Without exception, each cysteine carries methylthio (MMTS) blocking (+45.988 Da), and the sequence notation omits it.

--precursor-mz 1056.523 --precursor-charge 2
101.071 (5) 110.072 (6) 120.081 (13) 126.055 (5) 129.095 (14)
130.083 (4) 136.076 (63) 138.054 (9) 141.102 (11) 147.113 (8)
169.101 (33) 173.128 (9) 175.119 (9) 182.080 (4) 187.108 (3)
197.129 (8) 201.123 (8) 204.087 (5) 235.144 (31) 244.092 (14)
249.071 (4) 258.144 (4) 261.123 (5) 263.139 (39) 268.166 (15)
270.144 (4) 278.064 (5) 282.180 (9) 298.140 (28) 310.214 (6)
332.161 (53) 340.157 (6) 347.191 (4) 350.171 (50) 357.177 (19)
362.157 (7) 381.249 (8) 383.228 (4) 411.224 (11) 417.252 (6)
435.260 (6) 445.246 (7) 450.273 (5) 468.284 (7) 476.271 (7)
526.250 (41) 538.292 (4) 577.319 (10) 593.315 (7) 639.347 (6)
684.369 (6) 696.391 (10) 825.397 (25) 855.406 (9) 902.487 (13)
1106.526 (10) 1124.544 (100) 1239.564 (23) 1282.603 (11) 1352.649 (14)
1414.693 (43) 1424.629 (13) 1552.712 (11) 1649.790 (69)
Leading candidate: YVSLPAELDPATYDTSLEK
How sure: 0.99
Elemental formula: C95H146N20O34 | Theoretical neutral mass: 2111.0310 Da | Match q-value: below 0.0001 | Protein: NADH dehydrogenase [ubiquinone] 1 beta subcomplex subunit 4 (NDUFB4, A0A8V0ZW12) | Precursor neutral mass: 2111.031 Da | Stretches of unproven order: Y1-V2, P5-E7, P10-T12, Y13-D14, S16-E18
Peak identities:
y1 147.113
y4 476.271
y5 577.319
y7 855.406
y10 1124.544
y11 1239.564
y12 1352.649
y15 1649.790
y15^2+ 825.397
b2 263.139
b3 350.171
y2-18 258.144
y10-18 1106.526
b3-18 332.161
b4-18 445.246
a2 235.144
int(SL-28) 173.128
int(VS) 187.108
int(SL) 201.123
int(PAT) 270.144
int(LPA) 282.180
int(PAE) 298.140
int(LPAE) 411.224
int(PAELD) 526.250
imm(Y) 136.076

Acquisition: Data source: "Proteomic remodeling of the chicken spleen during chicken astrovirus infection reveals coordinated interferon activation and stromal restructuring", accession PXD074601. Species of origin: Gallus gallus. Sample conditions: strain: specific-pathogen-free White Leghorn; material: spleen; time: 4 days post-infection. Cleaved with trypsin. Analysis was carried out on Q Exactive.